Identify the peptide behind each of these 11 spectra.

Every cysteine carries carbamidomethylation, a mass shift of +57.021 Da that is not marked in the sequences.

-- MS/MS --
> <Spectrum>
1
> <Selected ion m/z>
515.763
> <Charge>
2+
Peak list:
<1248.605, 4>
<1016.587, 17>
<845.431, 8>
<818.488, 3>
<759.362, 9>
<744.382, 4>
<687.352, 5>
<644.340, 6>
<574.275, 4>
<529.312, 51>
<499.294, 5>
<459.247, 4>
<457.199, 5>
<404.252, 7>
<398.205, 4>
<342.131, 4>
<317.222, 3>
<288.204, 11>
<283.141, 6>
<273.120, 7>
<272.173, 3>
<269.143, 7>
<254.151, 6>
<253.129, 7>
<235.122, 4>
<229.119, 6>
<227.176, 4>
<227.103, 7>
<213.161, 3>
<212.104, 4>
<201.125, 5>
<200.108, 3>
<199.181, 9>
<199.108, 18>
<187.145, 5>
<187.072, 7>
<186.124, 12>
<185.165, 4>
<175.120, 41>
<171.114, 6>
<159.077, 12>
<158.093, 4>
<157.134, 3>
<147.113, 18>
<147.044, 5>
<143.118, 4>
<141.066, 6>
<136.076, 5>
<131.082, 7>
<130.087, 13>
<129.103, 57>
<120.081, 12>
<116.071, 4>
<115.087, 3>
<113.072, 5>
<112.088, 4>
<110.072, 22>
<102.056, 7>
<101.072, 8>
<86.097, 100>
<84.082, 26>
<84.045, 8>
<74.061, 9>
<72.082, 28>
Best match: GTLDDPGSLR
ID confidence: 99%
Molecular formula: C42H71N13O17; Calculated monoisotopic mass: 1029.5091 Da
Peaks accounted for: 74.061 [imm T]; 86.097 [imm L/I]; 112.088 [imm R-NH3]; 131.082 [a2]; 141.066 [b2-H2O]; 158.093 [y1-NH3]; 159.077 [b2]; 175.120 [y1]; 254.151 [b3-H2O]; 288.204 [y2]; 529.312 [y5]; 644.340 [y6]; 759.362 [y7]

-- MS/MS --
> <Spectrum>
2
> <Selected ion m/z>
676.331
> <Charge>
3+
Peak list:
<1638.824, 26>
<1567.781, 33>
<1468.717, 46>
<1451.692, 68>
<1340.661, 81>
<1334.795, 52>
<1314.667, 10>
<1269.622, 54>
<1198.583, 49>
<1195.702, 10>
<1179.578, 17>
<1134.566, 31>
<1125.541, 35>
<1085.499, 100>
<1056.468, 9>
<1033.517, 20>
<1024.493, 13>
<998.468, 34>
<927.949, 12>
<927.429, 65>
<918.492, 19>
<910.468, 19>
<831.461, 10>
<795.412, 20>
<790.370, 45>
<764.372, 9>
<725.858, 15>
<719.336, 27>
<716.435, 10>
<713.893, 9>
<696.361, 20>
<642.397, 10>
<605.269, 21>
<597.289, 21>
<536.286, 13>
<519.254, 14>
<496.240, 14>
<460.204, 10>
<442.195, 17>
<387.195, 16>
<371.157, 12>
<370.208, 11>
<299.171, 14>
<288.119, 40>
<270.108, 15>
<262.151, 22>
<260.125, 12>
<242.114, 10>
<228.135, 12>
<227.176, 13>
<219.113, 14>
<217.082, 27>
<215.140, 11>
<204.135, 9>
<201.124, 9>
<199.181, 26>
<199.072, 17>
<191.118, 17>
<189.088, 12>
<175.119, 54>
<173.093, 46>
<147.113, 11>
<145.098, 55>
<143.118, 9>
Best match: TASEAVQAAISAHAEAAGESR
ID confidence: 99%
Molecular formula: C82H135N27O33; Calculated monoisotopic mass: 2025.9716 Da
Peaks accounted for: 145.098 [a2]; 173.093 [b2]; 175.119 [y1]; 189.088 [SE-CO internal]; 199.072 [SE-H2O internal]; 201.124 [IS internal]; 217.082 [SE internal]; 228.135 [VQ internal]; 242.114 [b3-H2O]; 260.125 [b3]; 262.151 [y2]; 270.108 [ASE-H2O internal]; 288.119 [ASE internal]; 299.171 [AVQ internal]; 370.208 [AVQA internal]; 371.157 [b4-H2O]; 442.195 [b5-H2O]; 460.204 [b5]; 519.254 [y5]; 719.336 [y7]; 725.858 [y15-H2O²⁺]; 790.370 [y8]; 927.429 [y9]; 927.949 [y19²⁺]; 998.468 [y10]; 1085.499 [y11]; 1198.583 [y12]; 1269.622 [y13]; 1340.661 [y14]; 1451.692 [y15-NH3]; 1468.717 [y15]; 1567.781 [y16]; 1638.824 [y17]

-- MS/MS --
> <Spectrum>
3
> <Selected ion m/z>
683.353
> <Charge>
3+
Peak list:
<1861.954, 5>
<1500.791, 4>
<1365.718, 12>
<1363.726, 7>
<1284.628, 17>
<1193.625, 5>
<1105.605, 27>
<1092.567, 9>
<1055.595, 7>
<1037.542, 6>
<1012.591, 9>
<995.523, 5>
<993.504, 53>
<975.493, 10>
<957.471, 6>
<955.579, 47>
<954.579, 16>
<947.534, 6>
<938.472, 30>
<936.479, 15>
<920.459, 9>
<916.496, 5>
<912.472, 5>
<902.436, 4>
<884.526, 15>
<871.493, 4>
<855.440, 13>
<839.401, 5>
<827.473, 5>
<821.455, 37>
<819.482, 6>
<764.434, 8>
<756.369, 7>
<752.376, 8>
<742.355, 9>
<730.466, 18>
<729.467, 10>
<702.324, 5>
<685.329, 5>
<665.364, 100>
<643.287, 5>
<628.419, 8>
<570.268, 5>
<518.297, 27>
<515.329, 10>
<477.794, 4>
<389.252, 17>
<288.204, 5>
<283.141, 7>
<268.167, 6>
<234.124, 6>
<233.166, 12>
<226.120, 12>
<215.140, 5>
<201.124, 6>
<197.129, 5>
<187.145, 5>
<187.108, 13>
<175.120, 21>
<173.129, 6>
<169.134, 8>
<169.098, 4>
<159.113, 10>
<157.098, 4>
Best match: VSVFDHGLTVGDGVFETLR
ID confidence: 99%
Molecular formula: C92H142N24O29; Calculated monoisotopic mass: 2047.0375 Da
Peaks accounted for: 157.098 [VG internal]; 159.113 [a2]; 169.098 [b2-H2O]; 173.129 [TV-CO internal]; 175.120 [y1]; 187.108 [b2]; 187.145 [LT-CO internal]; 197.129 [LT-H2O internal]; 201.124 [TV internal]; 215.140 [LT internal]; 268.167 [b3-H2O]; 288.204 [y2]; 389.252 [y3]; 518.297 [y4]; 665.364 [y5]; 685.329 [b6]; 742.355 [b7]; 764.434 [y6]; 821.455 [y7]; 855.440 [b8]; 936.479 [y8]; 938.472 [b9-H2O]; 975.493 [y9-H2O]; 993.504 [y9]; 1037.542 [b10-H2O]; 1092.567 [y10]; 1193.625 [y11]; 1284.628 [b13]; 1363.726 [y13]; 1500.791 [y14]; 1861.954 [y17]

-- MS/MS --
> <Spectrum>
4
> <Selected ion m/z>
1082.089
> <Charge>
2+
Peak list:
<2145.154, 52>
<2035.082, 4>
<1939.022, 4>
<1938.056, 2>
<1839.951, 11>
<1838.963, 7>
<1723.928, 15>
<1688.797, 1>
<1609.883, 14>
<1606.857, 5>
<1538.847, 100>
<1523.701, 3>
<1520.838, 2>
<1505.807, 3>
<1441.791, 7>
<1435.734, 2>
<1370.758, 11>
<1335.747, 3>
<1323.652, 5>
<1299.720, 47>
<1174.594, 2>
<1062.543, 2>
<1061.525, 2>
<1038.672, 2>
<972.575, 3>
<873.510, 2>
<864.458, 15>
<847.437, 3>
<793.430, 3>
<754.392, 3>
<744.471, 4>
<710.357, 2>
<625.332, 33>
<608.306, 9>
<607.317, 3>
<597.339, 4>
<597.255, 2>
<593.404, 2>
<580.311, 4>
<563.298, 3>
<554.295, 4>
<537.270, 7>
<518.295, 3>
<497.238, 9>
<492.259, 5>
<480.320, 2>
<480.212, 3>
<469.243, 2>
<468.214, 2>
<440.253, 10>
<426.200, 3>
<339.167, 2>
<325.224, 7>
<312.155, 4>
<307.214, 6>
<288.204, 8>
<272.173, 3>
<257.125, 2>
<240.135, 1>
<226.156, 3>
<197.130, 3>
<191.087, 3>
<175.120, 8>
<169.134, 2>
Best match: KPVDNAPAAPTEVELLTEIR
ID confidence: 99%
Molecular formula: C95H159N25O32; Calculated monoisotopic mass: 2162.1583 Da
Peaks accounted for: 169.134 [PV-CO internal]; 175.120 [y1]; 197.130 [PV internal]; 226.156 [b2]; 240.135 [APA internal]; 288.204 [y2]; 307.214 [b3-H2O]; 312.155 [PVD internal]; 325.224 [b3]; 426.200 [PVDN internal]; 440.253 [b4]; 497.238 [PVDNA internal]; 518.295 [y4]; 537.270 [b5-NH3]; 554.295 [b5]; 597.339 [a6]; 607.317 [b6-H2O]; 608.306 [b6-NH3]; 625.332 [b6]; 710.357 [b14²⁺]; 744.471 [y6]; 793.430 [b8]; 847.437 [b9-NH3]; 864.458 [b9]; 873.510 [y7]; 972.575 [y8]; 1299.720 [y11]; 1370.758 [y12]; 1441.791 [y13]; 1520.838 [y14-H2O]; 1538.847 [y14]; 1609.883 [y15]; 1723.928 [y16]; 1838.963 [y17]; 1839.951 [y17 M+1]; 2035.082 [y19]

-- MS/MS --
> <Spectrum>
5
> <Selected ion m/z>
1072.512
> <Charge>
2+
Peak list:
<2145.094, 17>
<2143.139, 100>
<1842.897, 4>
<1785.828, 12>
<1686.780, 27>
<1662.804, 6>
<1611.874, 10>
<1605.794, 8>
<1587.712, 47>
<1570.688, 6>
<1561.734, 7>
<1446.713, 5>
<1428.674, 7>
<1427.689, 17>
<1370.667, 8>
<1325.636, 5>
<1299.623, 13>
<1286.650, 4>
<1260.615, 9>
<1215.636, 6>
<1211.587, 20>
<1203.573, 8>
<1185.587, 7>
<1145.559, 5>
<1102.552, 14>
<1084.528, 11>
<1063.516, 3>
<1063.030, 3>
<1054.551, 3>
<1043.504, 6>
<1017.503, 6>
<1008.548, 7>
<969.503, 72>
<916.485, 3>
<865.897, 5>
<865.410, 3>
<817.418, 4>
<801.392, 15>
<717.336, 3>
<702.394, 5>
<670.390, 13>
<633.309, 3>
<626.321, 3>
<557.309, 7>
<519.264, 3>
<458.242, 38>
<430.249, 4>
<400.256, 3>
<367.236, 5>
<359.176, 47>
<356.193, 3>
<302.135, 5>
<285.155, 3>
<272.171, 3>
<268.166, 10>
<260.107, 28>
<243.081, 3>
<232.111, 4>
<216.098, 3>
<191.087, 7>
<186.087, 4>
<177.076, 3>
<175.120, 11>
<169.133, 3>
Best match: VCVVVCGANTDPSDLVRPGE
ID confidence: 99%
Molecular formula: C88H146N26O32S2; Calculated monoisotopic mass: 2143.0038 Da
Peaks accounted for: 186.087 [AN internal]; 216.098 [NT internal]; 232.111 [a2]; 260.107 [b2]; 302.135 [y3]; 359.176 [b3]; 430.249 [a4]; 458.242 [b4]; 557.309 [b5]; 670.390 [y6]; 717.336 [b6]; 969.503 [y9]; 1063.516 [precursor-H2O²⁺]; 1084.528 [y10]; 1185.587 [y11]; 1299.623 [y12]; 1370.667 [y13]; 1427.689 [y14]; 1570.688 [b15-NH3]; 1587.712 [b15]; 1686.780 [b16]; 1785.828 [y17]; 1842.897 [b17]

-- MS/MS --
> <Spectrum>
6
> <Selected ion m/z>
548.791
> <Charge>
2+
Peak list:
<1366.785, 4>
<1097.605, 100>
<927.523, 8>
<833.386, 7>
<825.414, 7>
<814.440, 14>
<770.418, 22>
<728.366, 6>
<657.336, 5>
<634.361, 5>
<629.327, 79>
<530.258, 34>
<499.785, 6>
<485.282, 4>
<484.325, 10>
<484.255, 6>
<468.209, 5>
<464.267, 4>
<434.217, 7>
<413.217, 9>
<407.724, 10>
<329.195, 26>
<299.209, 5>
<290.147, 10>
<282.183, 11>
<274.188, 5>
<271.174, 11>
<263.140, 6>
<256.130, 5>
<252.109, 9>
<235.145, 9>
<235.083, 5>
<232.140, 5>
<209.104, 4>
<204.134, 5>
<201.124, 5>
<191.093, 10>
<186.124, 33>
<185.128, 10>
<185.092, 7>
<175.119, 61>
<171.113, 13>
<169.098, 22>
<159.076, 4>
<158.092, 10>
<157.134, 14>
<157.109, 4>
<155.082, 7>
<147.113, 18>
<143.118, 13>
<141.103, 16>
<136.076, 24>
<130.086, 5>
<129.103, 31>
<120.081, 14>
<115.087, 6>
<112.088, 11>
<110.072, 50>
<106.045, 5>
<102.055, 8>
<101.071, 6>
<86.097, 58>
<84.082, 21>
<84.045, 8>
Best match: ALSPAVNDPGR
ID confidence: 99%
Molecular formula: C46H77N15O16; Calculated monoisotopic mass: 1095.5673 Da
Peaks accounted for: 86.097 [imm L/I]; 112.088 [imm R-NH3]; 157.109 [y1-H2O]; 157.134 [a2]; 158.092 [y1-NH3]; 175.119 [y1]; 185.128 [b2]; 232.140 [y2]; 256.130 [SPA internal]; 329.195 [y3]; 413.217 [y8²⁺]; 657.336 [y6]; 728.366 [y7]; 825.414 [y8]

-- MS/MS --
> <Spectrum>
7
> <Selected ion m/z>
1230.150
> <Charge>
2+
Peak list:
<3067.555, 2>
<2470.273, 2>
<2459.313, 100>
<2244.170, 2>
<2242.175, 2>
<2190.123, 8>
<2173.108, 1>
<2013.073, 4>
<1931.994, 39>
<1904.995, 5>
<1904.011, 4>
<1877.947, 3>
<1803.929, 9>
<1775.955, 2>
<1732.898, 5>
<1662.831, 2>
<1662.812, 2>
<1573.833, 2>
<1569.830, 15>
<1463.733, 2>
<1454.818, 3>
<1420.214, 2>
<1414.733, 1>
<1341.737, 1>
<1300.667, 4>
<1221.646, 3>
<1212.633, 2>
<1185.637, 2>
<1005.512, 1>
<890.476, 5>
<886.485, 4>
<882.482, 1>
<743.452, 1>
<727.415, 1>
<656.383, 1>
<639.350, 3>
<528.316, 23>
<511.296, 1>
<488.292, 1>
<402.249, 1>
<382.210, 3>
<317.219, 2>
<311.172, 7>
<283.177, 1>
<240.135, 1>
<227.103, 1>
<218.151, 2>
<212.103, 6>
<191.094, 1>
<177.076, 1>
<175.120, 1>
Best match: LGVPYAERPGTTVIDYAQPNVAK
ID confidence: 90%
Molecular formula: C111H175N29O34; Calculated monoisotopic mass: 2458.2856 Da
Peaks accounted for: 212.103 [PN internal]; 218.151 [y2]; 311.172 [PNV internal]; 317.219 [y3]; 382.210 [PNVA internal]; 511.296 [y5-NH3]; 528.316 [y5]; 639.350 [y6-NH3]; 656.383 [y6]; 727.415 [y7]; 886.485 [b8]; 890.476 [y8]; 1005.512 [y9]; 1221.646 [precursor-NH3²⁺]; 1341.737 [b13]; 1454.818 [b14]; 1569.830 [b15]; 1573.833 [y15]; 1732.898 [b16]; 1803.929 [b17]; 1904.011 [a18]; 1931.994 [b18]; 2173.108 [y20-NH3]; 2190.123 [y20]; 2242.175 [b21]; 2459.313 [precursor]

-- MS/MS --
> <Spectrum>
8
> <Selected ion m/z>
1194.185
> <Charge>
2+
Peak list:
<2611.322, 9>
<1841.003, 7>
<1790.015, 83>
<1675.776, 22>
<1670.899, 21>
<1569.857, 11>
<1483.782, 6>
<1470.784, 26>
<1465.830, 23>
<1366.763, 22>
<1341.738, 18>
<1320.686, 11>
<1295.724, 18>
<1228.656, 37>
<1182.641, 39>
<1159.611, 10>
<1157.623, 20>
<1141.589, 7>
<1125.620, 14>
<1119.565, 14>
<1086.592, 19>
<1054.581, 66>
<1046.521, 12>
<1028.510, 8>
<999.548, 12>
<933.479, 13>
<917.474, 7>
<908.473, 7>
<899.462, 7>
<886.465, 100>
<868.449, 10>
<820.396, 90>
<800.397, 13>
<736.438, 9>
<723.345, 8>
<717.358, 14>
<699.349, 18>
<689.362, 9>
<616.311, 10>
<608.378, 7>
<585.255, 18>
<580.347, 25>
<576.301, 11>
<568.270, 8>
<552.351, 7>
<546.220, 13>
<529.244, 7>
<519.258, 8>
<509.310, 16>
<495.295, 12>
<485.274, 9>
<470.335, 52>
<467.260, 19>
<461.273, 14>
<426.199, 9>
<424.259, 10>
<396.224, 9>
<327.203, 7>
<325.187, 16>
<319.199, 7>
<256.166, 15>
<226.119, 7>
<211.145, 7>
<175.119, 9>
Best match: AALLGTAPGAVVALGAPGSDEVPLLK
ID confidence: 90%
Molecular formula: C108H183N27O33; Calculated monoisotopic mass: 2386.3472 Da
Peaks accounted for: 226.119 [APG internal]; 256.166 [b3]; 325.187 [PGAV internal]; 327.203 [GAVV internal]; 424.259 [PGAVV internal]; 470.335 [y4]; 495.295 [PGAVVA internal]; 509.310 [b6-H2O]; 580.347 [b7-H2O]; 585.255 [PGSDEV internal]; 1054.581 [y10]; 1125.620 [y11]; 1182.641 [y12]; 1295.724 [y13]; 1366.763 [y14]; 1465.830 [y15]; 1790.015 [y19]

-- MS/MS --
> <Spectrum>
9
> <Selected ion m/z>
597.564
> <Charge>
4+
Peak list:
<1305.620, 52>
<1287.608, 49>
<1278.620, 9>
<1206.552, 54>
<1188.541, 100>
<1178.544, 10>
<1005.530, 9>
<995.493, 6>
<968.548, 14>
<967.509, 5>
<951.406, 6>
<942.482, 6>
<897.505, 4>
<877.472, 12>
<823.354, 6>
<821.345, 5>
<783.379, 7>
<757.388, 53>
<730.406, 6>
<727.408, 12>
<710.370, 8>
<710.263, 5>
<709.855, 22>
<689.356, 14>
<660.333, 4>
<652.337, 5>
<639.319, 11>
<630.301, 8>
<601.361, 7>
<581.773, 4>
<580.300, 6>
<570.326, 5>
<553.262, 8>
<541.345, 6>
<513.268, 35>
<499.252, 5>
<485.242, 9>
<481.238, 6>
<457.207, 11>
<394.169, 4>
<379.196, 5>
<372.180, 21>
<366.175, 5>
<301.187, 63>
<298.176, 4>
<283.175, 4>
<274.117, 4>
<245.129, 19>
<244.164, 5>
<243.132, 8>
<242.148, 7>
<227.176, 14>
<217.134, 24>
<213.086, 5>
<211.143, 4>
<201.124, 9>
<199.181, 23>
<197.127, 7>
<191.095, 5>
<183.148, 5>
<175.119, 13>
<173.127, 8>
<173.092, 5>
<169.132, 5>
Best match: DSNHLVHTGSGTVLLVPFPDPGK
ID confidence: 90%
Molecular formula: C107H167N29O33; Calculated monoisotopic mass: 2386.2281 Da
Peaks accounted for: 169.132 [VP-CO internal]; 173.127 [TV-CO internal]; 197.127 [VP internal]; 199.181 [LL-CO internal]; 201.124 [TV internal]; 213.086 [PD internal]; 217.134 [PF-CO internal]; 227.176 [LL internal]; 245.129 [PF internal]; 283.175 [y3-H2O]; 301.187 [y3]; 379.196 [y7²⁺]; 457.207 [PFPD internal]; 513.268 [y5]; 660.333 [y6]; 709.855 [b14²⁺]; 757.388 [y7]; 1188.541 [b12-H2O]; 1206.552 [b12]; 1287.608 [b13-H2O]; 1305.620 [b13]

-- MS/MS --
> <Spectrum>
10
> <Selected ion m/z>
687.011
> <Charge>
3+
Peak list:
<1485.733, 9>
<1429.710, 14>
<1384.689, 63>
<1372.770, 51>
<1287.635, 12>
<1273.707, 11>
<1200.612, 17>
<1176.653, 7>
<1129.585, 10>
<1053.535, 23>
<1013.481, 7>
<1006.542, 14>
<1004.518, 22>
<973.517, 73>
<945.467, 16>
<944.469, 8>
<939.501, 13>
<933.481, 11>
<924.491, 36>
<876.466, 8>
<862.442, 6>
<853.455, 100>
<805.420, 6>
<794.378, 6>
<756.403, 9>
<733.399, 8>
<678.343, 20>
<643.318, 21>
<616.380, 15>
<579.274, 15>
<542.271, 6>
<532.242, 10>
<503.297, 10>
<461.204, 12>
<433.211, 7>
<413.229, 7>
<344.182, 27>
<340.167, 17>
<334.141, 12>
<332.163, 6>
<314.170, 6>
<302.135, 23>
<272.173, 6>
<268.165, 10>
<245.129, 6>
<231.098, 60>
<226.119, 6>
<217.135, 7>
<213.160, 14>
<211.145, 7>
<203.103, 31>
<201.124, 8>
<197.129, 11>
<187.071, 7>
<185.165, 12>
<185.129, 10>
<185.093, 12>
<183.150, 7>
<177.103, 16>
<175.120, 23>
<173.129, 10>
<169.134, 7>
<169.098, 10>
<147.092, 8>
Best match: TELVMTPSFEAPLTETHR
ID confidence: 99%
Molecular formula: C90H143N23O30S; Calculated monoisotopic mass: 2058.0092 Da
Peaks accounted for: 169.098 [AP internal]; 175.120 [y1]; 183.150 [PL-CO internal]; 185.093 [PS internal]; 185.165 [LV-CO internal]; 203.103 [a2]; 211.145 [PL internal]; 213.160 [LV internal]; 231.098 [b2]; 332.163 [VMT internal]; 344.182 [b3]; 413.229 [y3]; 433.211 [TPSF internal]; 461.204 [PSFE internal]; 532.242 [PSFEA internal]; 542.271 [y4]; 643.318 [y5]; 756.403 [y6]; 853.455 [y7]; 924.491 [y8]; 1053.535 [y9]; 1200.612 [y10]; 1287.635 [y11]; 1384.689 [y12]; 1485.733 [y13]

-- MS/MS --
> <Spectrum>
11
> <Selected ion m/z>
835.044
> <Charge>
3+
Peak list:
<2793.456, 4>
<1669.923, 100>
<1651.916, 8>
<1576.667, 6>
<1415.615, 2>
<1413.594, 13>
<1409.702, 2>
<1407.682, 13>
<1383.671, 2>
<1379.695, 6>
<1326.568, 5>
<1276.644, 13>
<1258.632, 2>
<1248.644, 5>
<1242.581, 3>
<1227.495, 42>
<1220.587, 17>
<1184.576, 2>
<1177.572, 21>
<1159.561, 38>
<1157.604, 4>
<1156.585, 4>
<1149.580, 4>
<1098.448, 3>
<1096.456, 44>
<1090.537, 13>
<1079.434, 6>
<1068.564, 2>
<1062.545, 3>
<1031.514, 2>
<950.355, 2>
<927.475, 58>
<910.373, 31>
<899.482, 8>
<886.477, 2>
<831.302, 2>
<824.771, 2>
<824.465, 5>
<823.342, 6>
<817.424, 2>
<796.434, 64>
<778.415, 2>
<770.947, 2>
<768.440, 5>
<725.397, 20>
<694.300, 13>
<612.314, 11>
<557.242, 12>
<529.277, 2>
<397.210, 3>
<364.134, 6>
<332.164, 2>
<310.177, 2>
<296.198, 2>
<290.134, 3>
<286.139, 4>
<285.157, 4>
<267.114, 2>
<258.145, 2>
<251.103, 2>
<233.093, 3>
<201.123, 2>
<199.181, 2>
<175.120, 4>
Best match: RPTGAELAMYSVMWSEHCSYK
ID confidence: 99%
Molecular formula: C109H163N29O33S3; Calculated monoisotopic mass: 2502.1130 Da
Peaks accounted for: 233.093 [YS-H2O internal]; 251.103 [YS internal]; 310.177 [y2]; 397.210 [y3]; 557.242 [y4]; 612.314 [b6]; 694.300 [y5]; 725.397 [b7]; 768.440 [a8]; 796.434 [b8]; 823.342 [y6]; 899.482 [a9]; 910.373 [y7]; 927.475 [b9]; 1062.545 [a10]; 1079.434 [y8-NH3]; 1090.537 [b10]; 1096.456 [y8]; 1149.580 [a11]; 1159.561 [b11-H2O]; 1177.572 [b11]; 1227.495 [y9]; 1248.644 [a12]; 1258.632 [b12-H2O]; 1276.644 [b12]; 1326.568 [y10]; 1379.695 [a13]; 1407.682 [b13]; 1413.594 [y11]; 1576.667 [y12]

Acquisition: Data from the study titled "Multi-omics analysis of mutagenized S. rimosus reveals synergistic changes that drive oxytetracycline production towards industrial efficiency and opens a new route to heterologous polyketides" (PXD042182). Derived from Streptomyces rimosus subsp. rimosus. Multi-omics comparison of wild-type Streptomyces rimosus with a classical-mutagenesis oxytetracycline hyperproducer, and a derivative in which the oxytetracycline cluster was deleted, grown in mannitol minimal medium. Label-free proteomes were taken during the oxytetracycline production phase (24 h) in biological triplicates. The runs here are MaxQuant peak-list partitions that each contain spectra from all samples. Enzyme: trypsin. Analysis was carried out on Q Exactive HF. Peaks come from MaxQuant's processed lists, in which most multiply charged fragments are given as 1+.